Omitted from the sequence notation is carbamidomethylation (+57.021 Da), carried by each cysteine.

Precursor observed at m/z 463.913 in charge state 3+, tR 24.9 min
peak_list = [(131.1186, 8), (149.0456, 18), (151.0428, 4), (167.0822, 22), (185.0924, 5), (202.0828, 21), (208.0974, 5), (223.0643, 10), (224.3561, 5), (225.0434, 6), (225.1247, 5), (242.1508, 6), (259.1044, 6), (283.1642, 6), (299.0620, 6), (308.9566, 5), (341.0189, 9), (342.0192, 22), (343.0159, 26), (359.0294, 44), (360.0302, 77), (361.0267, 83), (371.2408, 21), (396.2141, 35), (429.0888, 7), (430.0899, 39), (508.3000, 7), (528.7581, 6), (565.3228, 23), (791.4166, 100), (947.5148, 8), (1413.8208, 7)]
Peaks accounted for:
371.24 y3
508.30 y4
565.32 y5
283.16 y5(2+)
791.42 y7
396.21 y7(2+)
947.51 y9
242.15 b2
225.12 b2-17
259.10 NSG internal
Proposed peptides:
1. LQNSGVPEGHPVR - very high, 99%
Molecular formula: C59H96N20O19
Calculated monoisotopic mass: 1388.7161 Da
Matched intensity: 33%
Cleavages seen: 6 of 12
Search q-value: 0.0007
Protein: Myopalladin (Mypn, Q5DTJ9)
Species: Mus musculus
Observed mass: 1388.717 Da
Residues whose order the peaks leave open: L1-Q2, N3-S4, G5-V6, P7-E8, P11-R13

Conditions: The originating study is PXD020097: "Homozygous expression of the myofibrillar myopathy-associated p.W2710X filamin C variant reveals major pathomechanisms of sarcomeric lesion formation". The sample was prepared from Mus musculus. The proteins were cleaved with trypsin. Instrument = Q Exactive.